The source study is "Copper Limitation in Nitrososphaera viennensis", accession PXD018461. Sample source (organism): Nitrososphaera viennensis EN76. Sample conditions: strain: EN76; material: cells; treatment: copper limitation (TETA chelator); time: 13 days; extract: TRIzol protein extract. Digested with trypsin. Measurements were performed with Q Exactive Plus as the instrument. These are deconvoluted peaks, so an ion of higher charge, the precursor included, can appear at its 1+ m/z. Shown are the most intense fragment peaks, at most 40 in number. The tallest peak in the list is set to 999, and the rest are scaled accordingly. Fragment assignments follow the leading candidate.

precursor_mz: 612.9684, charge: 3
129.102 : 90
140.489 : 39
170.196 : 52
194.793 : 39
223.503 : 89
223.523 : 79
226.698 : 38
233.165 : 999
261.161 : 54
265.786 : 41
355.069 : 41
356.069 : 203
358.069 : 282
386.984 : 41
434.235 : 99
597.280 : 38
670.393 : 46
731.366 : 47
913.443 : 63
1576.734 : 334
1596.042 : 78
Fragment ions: a2 233.165, b2 261.161, y4 434.235, y13^2+ 731.366, y8 913.443, y14 1576.734
Assignment: FIDTSMTKDHNITTGR [very likely, 90%]
Mods: none
Formula: C77H125N23O27S
Theoretical neutral mass: 1835.8836 Da
Bonds covered: 4 of 15
Protein's organism: Nitrososphaera viennensis
Neutral mass: 1835.883 Da
Order not fixed by the main ion series: F1-I2, T4-K8, D9-I12, T13-R16